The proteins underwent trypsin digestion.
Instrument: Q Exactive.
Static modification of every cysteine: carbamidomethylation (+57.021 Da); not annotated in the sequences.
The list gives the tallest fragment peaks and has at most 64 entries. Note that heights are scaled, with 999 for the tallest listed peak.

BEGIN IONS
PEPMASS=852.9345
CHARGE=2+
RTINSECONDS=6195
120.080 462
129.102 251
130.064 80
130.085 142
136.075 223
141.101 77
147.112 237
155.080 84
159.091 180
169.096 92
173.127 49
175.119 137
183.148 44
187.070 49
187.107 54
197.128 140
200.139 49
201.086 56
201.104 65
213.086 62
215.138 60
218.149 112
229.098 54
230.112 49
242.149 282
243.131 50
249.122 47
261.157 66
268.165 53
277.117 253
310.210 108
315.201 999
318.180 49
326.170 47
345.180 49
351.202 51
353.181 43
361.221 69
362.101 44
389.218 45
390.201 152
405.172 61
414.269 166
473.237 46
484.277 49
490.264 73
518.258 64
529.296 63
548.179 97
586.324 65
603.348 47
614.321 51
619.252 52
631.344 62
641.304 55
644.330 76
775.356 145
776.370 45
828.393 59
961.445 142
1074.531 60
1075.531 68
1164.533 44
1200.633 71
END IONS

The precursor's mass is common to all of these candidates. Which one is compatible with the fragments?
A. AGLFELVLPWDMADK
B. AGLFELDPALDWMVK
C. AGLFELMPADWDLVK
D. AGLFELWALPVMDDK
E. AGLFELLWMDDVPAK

It's E: AGLFELLWMDDVPAK. In terms of matched b and y ions, the counts are 6 for A, 6 for B, 6 for C, 6 for D and 13 for E.

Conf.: 0.99
Fragment matches:
* 147.112 = y1
* 218.149 = y2
* 315.201 = y3
* 414.269 = y4
* 529.296 = y5
* 644.330 = y6
* 775.356 = y7
* 961.445 = y8
* 1074.531 = y9
* 242.149 = b3
* 389.218 = b4
* 518.258 = b5
* 631.344 = b6
* 129.102 = y1-H2O
* 130.085 = y1-NH3
* 200.139 = y2-H2O
* 361.221 = a4
* 490.264 = a5
* 603.348 = a6
* 141.101 = internal PA-CO
* 169.096 = internal PA
* 197.128 = internal VP
* 249.122 = internal FE-CO
* 261.157 = internal LF
* 268.165 = internal VPA
* 277.117 = internal FE
* 318.180 = internal GLF
* 362.101 = internal MDD
* 390.201 = internal LFE
* 548.179 = internal WMDD
* 120.080 = immonium F
* 159.091 = immonium W
* 1075.531 = y9 13C